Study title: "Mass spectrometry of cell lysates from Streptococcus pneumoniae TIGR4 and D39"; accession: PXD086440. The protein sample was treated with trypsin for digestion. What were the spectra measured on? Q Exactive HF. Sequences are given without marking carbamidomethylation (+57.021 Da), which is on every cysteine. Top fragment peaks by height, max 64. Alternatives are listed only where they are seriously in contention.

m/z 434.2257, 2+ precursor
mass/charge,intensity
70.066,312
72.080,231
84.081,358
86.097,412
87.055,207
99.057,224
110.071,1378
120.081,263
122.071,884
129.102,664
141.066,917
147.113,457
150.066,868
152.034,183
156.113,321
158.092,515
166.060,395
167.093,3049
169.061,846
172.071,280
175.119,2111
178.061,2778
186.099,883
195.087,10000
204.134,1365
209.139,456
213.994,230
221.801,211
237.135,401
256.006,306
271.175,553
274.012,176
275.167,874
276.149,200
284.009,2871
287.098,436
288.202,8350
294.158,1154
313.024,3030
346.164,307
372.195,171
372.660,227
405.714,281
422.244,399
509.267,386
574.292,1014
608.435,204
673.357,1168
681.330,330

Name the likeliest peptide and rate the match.
GHVNGDLR, 99%

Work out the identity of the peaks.
175.119: y1
288.202: y2
574.292: y5
673.357: y6
405.714: y7^2
195.087: b2
294.158: b3
158.092: y1-NH3
271.175: y2-NH3
276.149: b3-H2O
167.093: a2
172.071: internal-NG
209.139: internal-HV-CO
237.135: internal-HV
287.098: internal-NGD
72.080: immonium V
86.097: immonium L/I
87.055: immonium N
110.071: immonium H

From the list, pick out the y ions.
y1, y2, y5, y6 and y7.

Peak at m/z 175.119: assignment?
It is y1 at m/z 175.119: the last residue (R), charge 1+.

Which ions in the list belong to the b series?
b2 and b3.

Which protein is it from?
Oxidoreductase, pyridine nucleotide-disulfide, class I (SPD_1415, A0A0H2ZMK9, Streptococcus pneumoniae), residues 367 to 374.